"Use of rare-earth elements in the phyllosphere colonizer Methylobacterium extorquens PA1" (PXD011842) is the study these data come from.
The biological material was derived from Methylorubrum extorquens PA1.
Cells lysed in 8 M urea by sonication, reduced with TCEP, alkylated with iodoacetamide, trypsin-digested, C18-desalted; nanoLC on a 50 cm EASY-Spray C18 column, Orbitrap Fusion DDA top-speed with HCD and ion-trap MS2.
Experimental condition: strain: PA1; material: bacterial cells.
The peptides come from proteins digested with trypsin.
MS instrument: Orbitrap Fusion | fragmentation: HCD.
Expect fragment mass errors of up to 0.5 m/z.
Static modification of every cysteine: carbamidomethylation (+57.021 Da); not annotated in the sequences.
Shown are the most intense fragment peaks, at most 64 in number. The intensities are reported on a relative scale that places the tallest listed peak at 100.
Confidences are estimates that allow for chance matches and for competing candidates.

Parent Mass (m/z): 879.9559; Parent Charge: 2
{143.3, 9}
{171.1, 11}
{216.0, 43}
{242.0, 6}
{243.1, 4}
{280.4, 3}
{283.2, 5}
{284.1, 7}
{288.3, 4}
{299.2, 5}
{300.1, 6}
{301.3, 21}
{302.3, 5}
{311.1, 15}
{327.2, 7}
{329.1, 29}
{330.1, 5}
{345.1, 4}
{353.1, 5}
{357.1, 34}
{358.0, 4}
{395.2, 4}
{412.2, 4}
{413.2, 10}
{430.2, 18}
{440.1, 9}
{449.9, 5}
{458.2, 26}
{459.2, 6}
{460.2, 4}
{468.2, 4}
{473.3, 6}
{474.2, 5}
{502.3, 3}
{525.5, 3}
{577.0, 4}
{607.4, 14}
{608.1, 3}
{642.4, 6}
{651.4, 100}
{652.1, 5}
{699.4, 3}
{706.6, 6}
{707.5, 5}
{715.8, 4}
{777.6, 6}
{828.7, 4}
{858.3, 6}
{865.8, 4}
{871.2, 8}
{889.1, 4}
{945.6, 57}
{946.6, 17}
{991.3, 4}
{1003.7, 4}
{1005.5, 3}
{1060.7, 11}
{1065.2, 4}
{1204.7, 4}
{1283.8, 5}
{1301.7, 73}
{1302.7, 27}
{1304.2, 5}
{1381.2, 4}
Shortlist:
1) SAGLEPGSDPAAVFTALR: firm
Monoisotopic mass: 1757.8948 Da
Mass error: +1.4 ppm
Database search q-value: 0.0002
Precursor neutral mass: 1757.897 Da
Interpreted peaks:
* 216.0 = b3
* 288.3 = y2
* 301.3 = a4
* 311.1 = b4-H2O
* 329.1 = b4
* 430.2 = a5
* 440.1 = b5-H2O
* 458.2 = b5
* 459.2 = b5 M+1
* 473.3 = y9(2+)
* 607.4 = y5
* 651.4 = y13(2+)
* 699.4 = b8
* 706.6 = y6
* 777.6 = y7
* 871.2 = p-H2O(2+)
* 945.6 = y9
* 946.6 = y9 M+1
* 1060.7 = y10
* 1204.7 = y12
* 1283.8 = y13-H2O
* 1301.7 = y13
* 1302.7 = y13 M+1